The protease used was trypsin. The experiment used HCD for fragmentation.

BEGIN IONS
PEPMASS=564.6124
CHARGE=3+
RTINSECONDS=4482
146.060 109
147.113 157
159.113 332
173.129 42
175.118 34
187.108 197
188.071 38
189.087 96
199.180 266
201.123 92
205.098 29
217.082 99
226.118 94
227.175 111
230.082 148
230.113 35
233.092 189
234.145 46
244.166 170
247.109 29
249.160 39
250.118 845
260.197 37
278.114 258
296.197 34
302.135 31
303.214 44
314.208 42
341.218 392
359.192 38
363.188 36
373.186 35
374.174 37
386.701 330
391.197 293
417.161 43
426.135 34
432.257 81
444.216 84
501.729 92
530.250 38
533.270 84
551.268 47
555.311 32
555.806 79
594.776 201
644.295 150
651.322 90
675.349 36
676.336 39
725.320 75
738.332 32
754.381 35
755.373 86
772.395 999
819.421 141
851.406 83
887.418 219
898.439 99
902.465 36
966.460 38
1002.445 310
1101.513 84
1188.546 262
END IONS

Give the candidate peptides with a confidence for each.
NYLISVDDPNEERK
Confidence: secure, 99%

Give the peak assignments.
y1 147.113; int SV-CO 159.113; int IS-CO 173.129; int SV 187.108; int LI-CO 199.180; int IS 201.123; int LI 227.175; a2 250.118; b2 278.114; int LIS-H2O 296.197; int SVD 302.135; y2 303.214; int LIS 314.208; b3-H2O 373.186; b3-NH3 374.174; y6++ 386.701; b3 391.197; int SVDD 417.161; y3 432.257; y7++ 444.216; y8++ 501.729; y9++ 551.268; y10++ 594.776; y11++ 651.322; y5 675.349; y6-H2O 754.381; y6-NH3 755.373; y6 772.395; y7 887.418; y8 1002.445; y9 1101.513; y10 1188.546

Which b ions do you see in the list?
b2 and b3.

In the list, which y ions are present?
y1, y2, y3, y5, y6, y7, y8, y9, y10 and y11.